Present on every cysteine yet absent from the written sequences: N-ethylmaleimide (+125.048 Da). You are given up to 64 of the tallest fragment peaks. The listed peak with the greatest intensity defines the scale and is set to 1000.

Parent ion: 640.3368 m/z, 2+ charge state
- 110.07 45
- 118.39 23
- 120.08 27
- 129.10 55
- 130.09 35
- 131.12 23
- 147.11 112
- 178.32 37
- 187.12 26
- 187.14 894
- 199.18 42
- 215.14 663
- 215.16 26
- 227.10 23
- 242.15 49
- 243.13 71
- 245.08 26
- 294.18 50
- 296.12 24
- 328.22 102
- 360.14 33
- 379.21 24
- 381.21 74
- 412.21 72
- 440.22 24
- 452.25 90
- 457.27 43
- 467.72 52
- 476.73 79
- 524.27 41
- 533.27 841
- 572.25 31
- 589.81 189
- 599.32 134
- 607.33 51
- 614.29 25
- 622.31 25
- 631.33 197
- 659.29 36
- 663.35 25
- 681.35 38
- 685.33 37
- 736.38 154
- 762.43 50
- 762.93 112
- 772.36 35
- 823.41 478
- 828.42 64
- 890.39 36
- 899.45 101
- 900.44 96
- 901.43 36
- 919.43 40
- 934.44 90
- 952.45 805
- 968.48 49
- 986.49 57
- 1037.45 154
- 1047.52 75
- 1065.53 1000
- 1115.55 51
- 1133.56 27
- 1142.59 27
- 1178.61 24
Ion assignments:
| m/z | ion |
|---|---|
| 1065.53 | y9 |
| 187.14 | a2 |
| 533.27 | y9^2 |
| 952.45 | y8 |
| 215.14 | b2 |
| 823.41 | y7 |
| 631.33 | p-H2O^2 |
| 589.81 | y10^2 |
| 736.38 | y6 |
| 599.32 | y5 |
| 147.11 | y1 |
| 328.22 | b3 |
| 899.45 | b8 |
| 934.44 | y8-H2O |
| 452.25 | y4 |
| 476.73 | y8^2 |
| 1047.52 | y9-H2O |
| 381.21 | y3 |
| 412.21 | y7^2 |
| 243.13 | int(IE) |
| 828.42 | b7 |
| 986.49 | b9 |
| 129.10 | y1-H2O |
| 467.72 | y8-H2O^2 |
| 1115.55 | b10-H2O |
| 294.18 | y2 |
| 968.48 | b9-H2O |
| 110.07 | immonium H |
| 457.27 | b4 |
| 524.27 | y9-H2O^2 |
| 681.35 | b6 |
| 130.09 | y1-NH3 |
| 120.08 | immonium F |
| 1133.56 | b10 |
| 663.35 | b6-H2O |
| 1178.61 | y10 |
Sequence: TLIESHFASFK (prob. 99%)
PTMs: none | Calculated monoisotopic mass: 1278.6608 Da | Mass error: -1.4 ppm | Cleavages seen: 10 of 10 | Measured neutral mass: 1278.659 Da | Stretches of unproven order: none

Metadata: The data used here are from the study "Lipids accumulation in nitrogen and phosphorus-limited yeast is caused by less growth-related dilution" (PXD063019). Organisms in this study: Yarrowia lipolytica and Rhodotorula toruloides. Sample conditions: strain: IFO0880; material: cells; method: label-free data-dependent acquisition, Orbitrap Fusion Lumos. Protease: trypsin. Peptides were fragmented with HCD.